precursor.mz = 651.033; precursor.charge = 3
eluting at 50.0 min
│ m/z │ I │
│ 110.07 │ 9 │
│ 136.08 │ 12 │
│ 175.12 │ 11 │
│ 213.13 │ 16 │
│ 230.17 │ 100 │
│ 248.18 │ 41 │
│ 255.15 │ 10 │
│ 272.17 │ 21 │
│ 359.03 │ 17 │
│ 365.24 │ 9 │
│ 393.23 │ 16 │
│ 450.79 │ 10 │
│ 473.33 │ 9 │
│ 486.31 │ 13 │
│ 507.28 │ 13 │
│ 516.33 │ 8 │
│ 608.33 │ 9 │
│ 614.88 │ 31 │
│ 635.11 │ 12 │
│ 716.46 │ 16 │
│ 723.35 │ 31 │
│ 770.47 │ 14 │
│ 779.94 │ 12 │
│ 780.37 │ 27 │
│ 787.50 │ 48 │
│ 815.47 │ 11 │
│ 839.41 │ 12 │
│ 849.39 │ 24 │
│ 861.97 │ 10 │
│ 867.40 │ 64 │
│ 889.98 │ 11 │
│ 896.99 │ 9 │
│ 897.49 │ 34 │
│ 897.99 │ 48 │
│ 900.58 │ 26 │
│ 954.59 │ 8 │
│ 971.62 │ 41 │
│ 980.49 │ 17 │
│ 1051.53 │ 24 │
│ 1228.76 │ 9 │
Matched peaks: y1 +R at 175.12; y2 +P at 272.17; y4 +SK[+229.1629] at 716.46; y5 +A at 787.50; y6 +I at 900.58; y6^2 at 450.79; y7 +A at 971.62; y7^2 at 486.31; y10 +GSI at 1228.76; y10^2 at 614.88; y13^2 +NTD at 779.94; b1 +[+229.1629]-Y at 393.23; b2 +N at 507.28; b3 +T at 608.33; b4 +D at 723.35; b5 +G at 780.37; b6 +S at 867.40; b7 +I at 980.49; b8 +A at 1051.53; y2-17 at 255.15; y5-17 at 770.47; y7-17 at 954.59; b6-18 at 849.39; a1 at 365.24; a6 at 839.41; internal ASK[+229.1629] at 516.33; imm Y at 136.08; tag ion at 230.17
What it could be:
1. [+229.1629]-YNTDGSIAIASK[+229.1629]PR [near certain]
Molecular formula: C80[13C]8H145N21[15N]2O26
Explained intensity: 74%
Backbone bonds with an ion: 12 of 13
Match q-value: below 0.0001
Measured neutral mass: 1950.077 Da

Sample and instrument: Taxon: Equus caballus. Snap-frozen gluteal muscle in RIPA buffer; FASP trypsin digest; C18 desalting; TMT10 labelling, pooled; OFFGEL fractionation into 12 fractions; EASY-nLC 1200 C18 nano-LC; Q Exactive HF-X, top 20 HCD. Sample conditions: strain: Warmblood; material: gluteus medius muscle; mixed groups: myofibrillar myopathy and control horses in one TMT10 set; extract: RIPA buffer protein extract, tryptic peptides. Enzyme: trypsin.